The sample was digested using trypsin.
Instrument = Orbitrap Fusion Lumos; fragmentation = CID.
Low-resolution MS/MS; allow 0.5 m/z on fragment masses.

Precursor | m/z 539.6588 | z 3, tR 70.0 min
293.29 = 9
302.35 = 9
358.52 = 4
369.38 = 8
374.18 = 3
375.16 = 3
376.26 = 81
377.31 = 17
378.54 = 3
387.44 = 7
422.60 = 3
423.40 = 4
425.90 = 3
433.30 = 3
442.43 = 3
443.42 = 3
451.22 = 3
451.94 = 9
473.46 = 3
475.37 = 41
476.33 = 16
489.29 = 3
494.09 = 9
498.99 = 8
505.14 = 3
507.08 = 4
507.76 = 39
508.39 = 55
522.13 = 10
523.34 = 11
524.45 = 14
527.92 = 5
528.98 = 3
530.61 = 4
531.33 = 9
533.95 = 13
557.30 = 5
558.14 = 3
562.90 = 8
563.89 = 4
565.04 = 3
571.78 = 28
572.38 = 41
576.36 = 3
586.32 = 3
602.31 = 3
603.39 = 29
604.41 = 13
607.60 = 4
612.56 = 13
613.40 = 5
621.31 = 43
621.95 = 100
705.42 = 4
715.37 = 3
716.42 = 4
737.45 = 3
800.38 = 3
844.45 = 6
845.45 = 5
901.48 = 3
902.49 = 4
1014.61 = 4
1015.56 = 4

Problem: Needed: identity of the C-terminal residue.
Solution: K (lysine).

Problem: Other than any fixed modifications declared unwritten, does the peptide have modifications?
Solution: Yes. To report: a TMT 6/10/11-plex tag on K2 and a TMT 6/10/11-plex tag on K10.

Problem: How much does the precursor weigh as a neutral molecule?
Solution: 1615.955 Da, which is the difference m/z − 1.00728 multiplied by 3.

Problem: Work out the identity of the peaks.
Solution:
y(1) +K(tmt): 376.26
y(2) +V: 475.37
y(3) +Q: 603.39
y(4) +L: 716.42
y(5)++ +G: 387.44
y(6) +E: 902.49
y(6)++: 451.94
y(7) +L: 1015.56
y(7)++: 508.39
b(2) +DK(tmt): 473.46
b(3) +E: 602.31
b(4) +L: 715.37
b(5) +E: 844.45
b(6) +G: 901.48
b(7) +L: 1014.61
b(7)++: 507.76
b(8)++ +Q: 571.78
b(9)++ +V: 621.31
b(7)-H2O++: 498.99
b(8)-H2O++: 562.90
b(9)-H2O++: 612.56
parent-H2O+++: 533.95
y(1) M+1: 377.31
y(2) M+1: 476.33
y(3) M+1: 604.41

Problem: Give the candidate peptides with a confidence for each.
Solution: DK(tmt)ELEGLQVK(tmt), 0.99

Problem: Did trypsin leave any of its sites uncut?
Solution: 1, after K2.

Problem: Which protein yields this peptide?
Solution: Alpha-taxilin (TXLNA, P40222), residues 454 to 463.